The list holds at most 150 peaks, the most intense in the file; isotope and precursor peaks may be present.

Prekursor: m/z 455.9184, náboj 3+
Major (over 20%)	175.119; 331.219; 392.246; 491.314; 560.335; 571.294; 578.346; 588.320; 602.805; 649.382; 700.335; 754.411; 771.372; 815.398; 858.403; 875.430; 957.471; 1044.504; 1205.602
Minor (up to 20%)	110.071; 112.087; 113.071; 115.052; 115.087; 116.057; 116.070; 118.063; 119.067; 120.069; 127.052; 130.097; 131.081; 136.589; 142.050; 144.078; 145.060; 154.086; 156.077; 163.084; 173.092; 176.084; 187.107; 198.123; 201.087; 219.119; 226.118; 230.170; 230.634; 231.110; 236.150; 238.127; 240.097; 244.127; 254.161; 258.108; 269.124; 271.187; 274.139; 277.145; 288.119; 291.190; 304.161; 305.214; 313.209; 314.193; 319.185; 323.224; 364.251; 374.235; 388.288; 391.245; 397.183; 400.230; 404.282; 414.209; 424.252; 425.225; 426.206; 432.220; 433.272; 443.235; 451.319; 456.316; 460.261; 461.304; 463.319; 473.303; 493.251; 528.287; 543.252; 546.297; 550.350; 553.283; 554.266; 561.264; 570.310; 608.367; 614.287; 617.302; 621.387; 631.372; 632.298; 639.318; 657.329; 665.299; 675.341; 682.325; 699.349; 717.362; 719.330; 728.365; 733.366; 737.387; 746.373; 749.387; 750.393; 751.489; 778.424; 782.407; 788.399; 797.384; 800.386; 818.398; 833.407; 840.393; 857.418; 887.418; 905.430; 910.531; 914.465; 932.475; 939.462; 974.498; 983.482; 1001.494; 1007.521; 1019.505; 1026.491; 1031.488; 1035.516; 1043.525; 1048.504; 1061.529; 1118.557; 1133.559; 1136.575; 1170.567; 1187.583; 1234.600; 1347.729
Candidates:
  (+304.21)-SVSAEQERR: high
Modified residues: a TMTpro tag on the N-terminus
Elemental formula: C49[13C]7H97N17[15N]2O20
Theoretical neutral mass: 1364.7333 Da
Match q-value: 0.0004
From protein: TBC1 domain family member 17 (Tbc1d17, Q8BYH7)
Location: 356-364
Residues the ladder does not order: none
Ion assignments:
* 175.119 = y1
* 331.219 = y2
* 858.403 = y7-17
* 392.246 = b1
* 578.346 = b3
* 491.314 = b2
* 571.294 = y4-17
* 957.471 = y8-17
* 588.320 = y4
* 560.335 = b3-18
* 700.335 = y5-17
* 875.430 = y7
* 771.372 = y6-17
* 649.382 = b4
* 974.498 = y8
* 112.087 = R-17 immonium
* 314.193 = y2-17
* 788.399 = y6
* 443.235 = y3-17
* 778.424 = b5
* 313.209 = y2-18
* 305.214 = intact tag
* 463.319 = a2
* 717.362 = y5
* 1035.516 = b7
* 631.372 = b4-18
* 621.387 = a4
* 258.108 = int. EQ
* 364.251 = a1
* 240.097 = int. EQ-18
* 473.303 = b2-18
* 570.310 = y4-18
* 460.261 = y3
* 857.418 = y7-18
* 414.209 = int. QER
* 543.252 = int. EQER
* 187.107 = int. VS
* 173.092 = int. AE-28
* 550.350 = a3
* 288.119 = int. SAE
* 201.087 = int. AE
* 230.634 = y3^2+
* 699.349 = y5-18

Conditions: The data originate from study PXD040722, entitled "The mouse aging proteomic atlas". Organism(s): Mus musculus. Experimental condition: strain: C57BL/6J; genotype: wild type; mixed in run: ages 6, 15, 24 and 30 months. Peptides were generated by digestion with trypsin. The instrument was Orbitrap Fusion Lumos.